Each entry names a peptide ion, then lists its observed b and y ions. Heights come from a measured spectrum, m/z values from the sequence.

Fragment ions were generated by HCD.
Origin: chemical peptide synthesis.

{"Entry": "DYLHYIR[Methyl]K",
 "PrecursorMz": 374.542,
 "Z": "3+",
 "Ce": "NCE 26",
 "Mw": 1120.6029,
 "mass": [365.722, 422.264, 593.377, 503.795, 430.314, 730.436, 297.192, 279.098, 317.230, 147.113],
 "ab": [100, 79, 51, 18, 12, 7, 6, 4, 3, 1],
 "assignment": ["y5++", "y6++", "y4", "y7++", "y3", "y5", "y4++", "b2", "y2", "y1"]}

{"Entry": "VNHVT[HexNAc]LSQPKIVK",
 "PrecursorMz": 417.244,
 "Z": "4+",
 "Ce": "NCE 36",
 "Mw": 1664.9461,
 "mass": [584.413, 351.178, 147.113, 246.181, 450.246, 799.504, 359.265, 292.710, 487.360, 214.119, 912.588, 400.255],
 "ab": [100, 87, 56, 31, 31, 30, 23, 20, 14, 11, 6, 3],
 "assignment": ["y5", "b3", "y1", "y2", "b4", "y7", "y3", "y5++", "y4", "b2", "y8", "y7++"]}

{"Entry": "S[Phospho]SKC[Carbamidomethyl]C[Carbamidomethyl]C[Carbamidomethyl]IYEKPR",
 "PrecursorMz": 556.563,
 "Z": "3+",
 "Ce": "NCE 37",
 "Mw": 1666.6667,
 "mass": [692.373, 529.309, 400.267, 272.172, 643.278, 805.457, 175.119, 346.690, 965.487, 563.263, 1125.518, 383.133, 483.247, 707.325, 863.225, 1285.549, 543.163, 703.194],
 "ab": [100, 54, 33, 27, 16, 15, 11, 11, 11, 6, 3, 2, 2, 2, 2, 2, 1, 1],
 "assignment": ["y5", "y4", "y3", "y2", "y9++", "y6", "y1", "y5++", "y7", "y8++", "y8", "b3", "y7++", "y10++", "b6", "y9", "b4", "b5"]}

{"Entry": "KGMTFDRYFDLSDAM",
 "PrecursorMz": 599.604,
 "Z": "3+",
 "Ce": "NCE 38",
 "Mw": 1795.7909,
 "mass": [150.058, 631.287, 788.859, 221.095, 1261.567, 687.829, 317.164, 186.124, 500.239, 573.774, 731.345, 418.708, 565.280, 418.212, 680.307],
 "ab": [100, 71, 21, 18, 14, 9, 7, 6, 5, 5, 5, 4, 4, 3, 3],
 "assignment": ["y1", "b10++", "b13++", "y2", "b10", "b11++", "b3", "b2", "b8++", "b9++", "b12++", "b7++", "b5", "b4", "b6"]}

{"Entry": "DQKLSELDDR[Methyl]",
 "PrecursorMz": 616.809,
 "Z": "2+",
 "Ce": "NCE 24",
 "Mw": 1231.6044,
 "mass": [559.296, 748.347, 861.431, 495.267, 304.162, 485.272, 244.093, 929.457, 989.526, 372.188, 661.315, 189.135, 532.273, 419.188, 572.304, 701.346, 814.430, 1044.484],
 "ab": [100, 72, 64, 61, 37, 32, 24, 22, 20, 13, 12, 10, 9, 6, 5, 4, 4, 4],
 "assignment": ["y9++", "y6", "y7", "y8++", "y2", "b4", "b2", "b8", "y8", "b3", "y5", "y1", "y4", "y3", "b5", "b6", "b7", "b9"]}

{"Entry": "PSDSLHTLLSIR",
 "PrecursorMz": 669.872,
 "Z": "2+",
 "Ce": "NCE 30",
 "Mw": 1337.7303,
 "mass": [839.510, 702.451, 621.346, 637.294, 300.119, 387.151, 601.403, 577.830, 175.119, 375.235, 952.594, 488.319, 1039.626, 420.259, 520.317, 1241.685, 500.235, 1154.653, 185.092, 964.510, 738.342, 851.426, 288.203, 476.801, 1051.542, 1164.626],
 "ab": [100, 75, 47, 27, 25, 24, 23, 21, 19, 19, 19, 18, 18, 16, 15, 14, 13, 13, 11, 10, 7, 7, 5, 2, 2, 2],
 "assignment": ["y7", "y6", "y11++", "b6", "b3", "b4", "y5", "y10++", "y1", "y3", "y8", "y4", "y9", "y7++", "y9++", "y11", "b5", "y10", "b2", "b9", "b7", "b8", "y2", "y8++", "b10", "b11"]}

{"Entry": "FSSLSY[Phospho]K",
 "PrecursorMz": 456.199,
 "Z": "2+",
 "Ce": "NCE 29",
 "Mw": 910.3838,
 "mass": [677.291, 764.323, 477.174, 590.259, 235.108, 390.142, 147.113, 322.140],
 "ab": [100, 73, 60, 26, 22, 21, 6, 2],
 "assignment": ["y5", "y6", "y3", "y4", "b2", "y2", "y1", "b3"]}

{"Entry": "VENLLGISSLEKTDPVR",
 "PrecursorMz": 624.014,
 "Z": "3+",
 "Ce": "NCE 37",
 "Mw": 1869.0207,
 "mass": [371.240, 229.118, 343.161, 1131.600, 175.119, 715.410, 844.452, 587.315, 651.357, 566.304, 1044.568, 1301.706, 707.899, 957.536, 522.788, 486.267, 622.846, 1414.790, 479.272, 764.441, 1244.684, 642.364],
 "ab": [100, 31, 27, 19, 14, 14, 14, 13, 13, 12, 10, 10, 8, 6, 5, 4, 3, 3, 2, 2, 2, 1],
 "assignment": ["y3", "b2", "b3", "y10", "y1", "y6", "y7", "y5", "y12++", "y10++", "y9", "y12", "y13++", "y8", "y9++", "y4", "y11++", "y13", "y8++", "y14++", "y11", "b12++"]}

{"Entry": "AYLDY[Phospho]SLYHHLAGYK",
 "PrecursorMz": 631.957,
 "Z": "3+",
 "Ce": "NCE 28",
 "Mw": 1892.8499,
 "mass": [830.382, 773.840, 235.108, 716.326, 438.235, 688.378, 825.437, 147.113, 988.500, 551.319, 367.198, 594.812, 911.914, 310.176, 348.192, 413.222, 494.754, 672.276, 1101.584],
 "ab": [100, 64, 35, 20, 11, 11, 11, 10, 10, 8, 7, 6, 6, 2, 2, 2, 2, 2, 2],
 "assignment": ["y13++", "y12++", "b2", "y11++", "y4", "y6", "y7", "y1", "y8", "y5", "y3", "y10++", "y14++", "y2", "b3", "y7++", "y8++", "b10++", "y9"]}

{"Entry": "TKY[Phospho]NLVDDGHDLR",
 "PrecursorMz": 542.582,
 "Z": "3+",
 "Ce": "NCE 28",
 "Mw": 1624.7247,
 "mass": [827.364, 288.203, 700.307, 356.672, 299.159, 669.772, 414.186, 270.648, 597.310, 712.337, 403.230, 698.798, 540.289, 926.433, 799.375, 914.402, 175.119, 230.150, 350.657, 587.223],
 "ab": [100, 77, 44, 34, 32, 31, 29, 24, 21, 21, 16, 15, 14, 14, 12, 12, 11, 7, 7, 5],
 "assignment": ["y7", "y2", "b5", "y6++", "y5++", "b11++", "y7++", "y4++", "y5", "y6", "y3", "y11++", "y4", "y8", "b6", "b7", "y1", "b2", "b5++", "b4"]}

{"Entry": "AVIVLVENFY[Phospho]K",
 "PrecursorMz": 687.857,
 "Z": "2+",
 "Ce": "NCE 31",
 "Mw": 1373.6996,
 "mass": [992.449, 284.197, 879.365, 1091.517, 171.113, 383.265, 780.296, 651.254, 390.142, 1204.601, 537.211, 496.349, 147.113, 496.728, 546.262, 595.418],
 "ab": [100, 93, 82, 61, 48, 46, 42, 34, 30, 21, 20, 15, 4, 3, 2, 2],
 "assignment": ["y7", "b3", "y6", "y8", "b2", "b4", "y5", "y4", "y2", "y9", "y3", "b5", "y1", "y7++", "y8++", "b6"]}

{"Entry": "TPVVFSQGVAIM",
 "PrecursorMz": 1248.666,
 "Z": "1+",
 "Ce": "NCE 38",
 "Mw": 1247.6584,
 "mass": [298.176, 397.245, 199.108, 544.313, 816.425, 263.142, 334.180, 631.345],
 "ab": [100, 43, 35, 11, 4, 3, 3, 3],
 "assignment": ["b3", "b4", "b2", "b5", "b8", "y2", "y3", "b6"]}

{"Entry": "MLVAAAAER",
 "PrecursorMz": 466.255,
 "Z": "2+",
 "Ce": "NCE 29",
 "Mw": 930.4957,
 "mass": [687.378, 588.310, 245.132, 517.273, 446.236, 800.462, 344.200, 175.119, 375.199, 304.162, 415.237],
 "ab": [100, 82, 55, 39, 16, 15, 14, 7, 5, 2, 2],
 "assignment": ["y7", "y6", "b2", "y5", "y4", "y8", "b3", "y1", "y3", "y2", "b4"]}